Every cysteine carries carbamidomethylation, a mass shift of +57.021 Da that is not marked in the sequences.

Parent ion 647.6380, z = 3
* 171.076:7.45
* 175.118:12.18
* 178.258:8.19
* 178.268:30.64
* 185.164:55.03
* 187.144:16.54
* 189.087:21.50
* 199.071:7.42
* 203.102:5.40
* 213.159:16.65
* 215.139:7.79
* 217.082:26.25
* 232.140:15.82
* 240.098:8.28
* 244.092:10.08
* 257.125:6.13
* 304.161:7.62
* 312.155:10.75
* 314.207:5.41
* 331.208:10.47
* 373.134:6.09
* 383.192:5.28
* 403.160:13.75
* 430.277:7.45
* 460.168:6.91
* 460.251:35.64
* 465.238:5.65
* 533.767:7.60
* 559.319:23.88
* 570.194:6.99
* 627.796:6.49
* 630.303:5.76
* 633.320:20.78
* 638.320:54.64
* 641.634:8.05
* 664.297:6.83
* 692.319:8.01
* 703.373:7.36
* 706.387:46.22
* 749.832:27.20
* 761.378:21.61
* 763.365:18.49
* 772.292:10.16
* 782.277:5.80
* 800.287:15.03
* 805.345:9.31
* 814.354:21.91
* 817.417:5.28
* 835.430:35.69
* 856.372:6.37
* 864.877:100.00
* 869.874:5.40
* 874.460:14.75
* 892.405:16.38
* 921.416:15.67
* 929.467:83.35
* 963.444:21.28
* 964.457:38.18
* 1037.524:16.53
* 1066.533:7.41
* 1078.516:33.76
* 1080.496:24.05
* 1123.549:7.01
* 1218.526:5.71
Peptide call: VLTEDEMGHPETGDAIAR, confident, 99%
Error: -1.2 ppm; Matched intensity: 38%; Bonds covered: 12 of 17; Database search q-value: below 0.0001; Observed mass: 1939.892 Da; Residues the ladder does not order: P10-E11, T12-D14, A15-A17
Ions assigned:
864.88	y16++
929.47	y9
185.16	a2
749.83	y14++
814.35	y15++
213.16	b2
921.42	y17++
175.12	y1
244.09	int GDA
805.35	y15-H2O++
641.63	precursor-H2O+++
692.32	y13++
533.77	y10++
430.28	y4
1066.53	y10
703.37	y7
1123.55	y11
627.80	y12++
856.37	y16-NH3++
465.24	y9++
314.21	b3
Probable co-eluting peptide: QQYLQSIEER (2+), giving b2 257.13, y2 304.16, y5 633.32, y6 761.38, y7 874.46, y8 1037.52

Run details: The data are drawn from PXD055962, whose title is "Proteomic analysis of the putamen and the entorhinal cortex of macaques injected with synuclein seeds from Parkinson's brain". Baboons were injected in the striatum with small or large alpha-synuclein proteopathic seeds purified from Parkinson's disease brains to study prion-like spreading in primates. Proteomics of the putamen (local) and entorhinal cortex (distant) was performed to assess temporal and spatial responses to seed injection. Putamen and entorhinal cortex patches lysed in RIPA; 5 µg protein short SDS-PAGE, in-gel trypsin digestion, peptide extraction; label-free LC-MS/MS on Orbitrap Fusion Lumos. Recorded for this sample: organism: Papio (baboon). The digestion used trypsin. Instrument: Orbitrap Fusion Lumos; fragmentation: HCD.